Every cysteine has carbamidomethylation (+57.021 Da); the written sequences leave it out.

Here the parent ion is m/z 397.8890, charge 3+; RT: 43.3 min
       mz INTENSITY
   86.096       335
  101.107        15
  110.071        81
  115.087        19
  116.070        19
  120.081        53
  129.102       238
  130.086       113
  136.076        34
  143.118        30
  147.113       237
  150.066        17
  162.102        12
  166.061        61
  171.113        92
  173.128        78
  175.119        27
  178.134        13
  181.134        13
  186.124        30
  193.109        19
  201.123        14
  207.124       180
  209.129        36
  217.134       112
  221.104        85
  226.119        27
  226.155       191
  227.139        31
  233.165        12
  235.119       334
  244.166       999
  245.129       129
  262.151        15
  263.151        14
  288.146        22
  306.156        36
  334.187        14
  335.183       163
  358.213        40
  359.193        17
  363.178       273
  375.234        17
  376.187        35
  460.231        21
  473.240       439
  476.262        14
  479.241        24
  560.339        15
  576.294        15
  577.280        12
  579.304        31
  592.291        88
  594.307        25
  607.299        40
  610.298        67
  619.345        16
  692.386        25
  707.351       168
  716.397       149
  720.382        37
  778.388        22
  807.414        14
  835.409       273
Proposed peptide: IGAPHPFIDPK, 0.99
Modifications: none; Monoisotopic mass: 1190.6448 Da; Mass error: +0.3 ppm; Intensity explained: 64%; Backbone bonds with an ion: 7 of 10; Taxon: Pisum sativum; Measured neutral mass: 1190.645 Da
Peaks accounted for:
y1: 147.113
y2: 244.166
y3: 359.193
y5: 619.345
y6: 716.397
b2: 171.113
b5: 476.262
b7: 720.382
y1-H2O: 129.102
y1-NH3: 130.086
y2-H2O: 226.155
y2-NH3: 227.139
a2: 143.118
a7: 692.386
int(GAP): 226.119
int(APH): 306.156
int(PFI): 358.213
int(GAPH): 363.178
int(FID): 376.187
int(PFID): 473.240
int(PHPF): 479.241
int(PHPFID): 707.351
imm. L/I: 86.096
imm. K: 101.107
imm. H: 110.071
imm. F: 120.081

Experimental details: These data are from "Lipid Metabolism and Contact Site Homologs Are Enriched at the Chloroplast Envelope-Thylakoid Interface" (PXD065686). Organism(s): Lathyrus oleraceus. Sample details: material: chloroplast membrane fraction; extract: sucrose gradient membrane fraction, in-gel tryptic digest. Digestion protease: trypsin. Instrument: Orbitrap Eclipse.